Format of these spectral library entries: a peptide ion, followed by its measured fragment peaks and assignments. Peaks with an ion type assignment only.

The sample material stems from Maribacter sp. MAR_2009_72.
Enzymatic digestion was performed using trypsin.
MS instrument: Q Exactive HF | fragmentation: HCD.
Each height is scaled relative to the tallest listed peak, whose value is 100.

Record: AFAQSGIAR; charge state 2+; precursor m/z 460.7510
86.097 (44) <immonium L/I>;
112.086 (4) <immonium R-NH3>;
120.081 (67) <immonium F>;
175.118 (18) <y1>;
185.128 (4) <internal IA>;
191.117 (100) <a2>;
200.102 (9) <internal AQ>;
219.112 (61) <b2>;
290.148 (5) <b3>;
307.175 (11) <y6-H2O^2>;
416.261 (17) <y4>;
503.291 (50) <y5>;
614.329 (7) <y6-NH3>;
631.349 (27) <y6>;
702.387 (50) <y7>
Match confidence: 0.99